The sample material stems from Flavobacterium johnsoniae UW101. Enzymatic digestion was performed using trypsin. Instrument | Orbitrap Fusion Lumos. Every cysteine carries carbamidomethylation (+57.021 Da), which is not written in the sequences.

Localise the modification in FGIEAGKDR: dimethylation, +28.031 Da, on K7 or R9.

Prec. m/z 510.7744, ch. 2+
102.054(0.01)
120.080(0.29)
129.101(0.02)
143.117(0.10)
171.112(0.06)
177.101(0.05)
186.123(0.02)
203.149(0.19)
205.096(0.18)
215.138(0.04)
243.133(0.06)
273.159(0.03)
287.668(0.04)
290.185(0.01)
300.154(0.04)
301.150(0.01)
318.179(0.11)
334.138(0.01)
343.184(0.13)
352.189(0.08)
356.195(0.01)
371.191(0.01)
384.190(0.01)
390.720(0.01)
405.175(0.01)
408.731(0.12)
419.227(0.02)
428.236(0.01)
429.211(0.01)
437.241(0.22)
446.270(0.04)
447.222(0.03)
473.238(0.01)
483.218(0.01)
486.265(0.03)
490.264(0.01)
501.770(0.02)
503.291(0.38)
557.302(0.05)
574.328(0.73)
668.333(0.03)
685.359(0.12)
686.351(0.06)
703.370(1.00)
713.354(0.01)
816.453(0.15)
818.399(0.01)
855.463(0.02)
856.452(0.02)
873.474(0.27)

FGIEAGKDR(me2), modified at R9. Ion evidence (y1 at 203.149 and b8 at 818.399) fits R9, not K7.

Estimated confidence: 0.90
Identified fragments: 102.054 [imm E], 120.080 [imm F], 143.117 [int. GI-CO], 171.112 [int. GI], 177.101 [a2], 186.123 [y1-NH3], 203.149 [y1], 205.096 [b2], 215.138 [int. IE-CO], 243.133 [int. IE], 287.668 [y5++], 290.185 [a3], 300.154 [int. GIE], 301.150 [y2-NH3], 318.179 [b3], 343.184 [b7-H2O++], 352.189 [b7++], 371.191 [int. GIEA], 408.731 [y7++], 419.227 [a4], 428.236 [y8-H2O++], 429.211 [b4-H2O], 437.241 [y8++], 446.270 [y3], 447.222 [b4], 486.265 [y4-NH3], 501.770 [parent-H2O++], 503.291 [y4], 557.302 [y5-NH3], 574.328 [y5], 685.359 [b7-H2O], 686.351 [b7-NH3], 703.370 [b7], 816.453 [y7], 818.399 [b8], 855.463 [y8-H2O], 856.452 [y8-NH3], 873.474 [y8]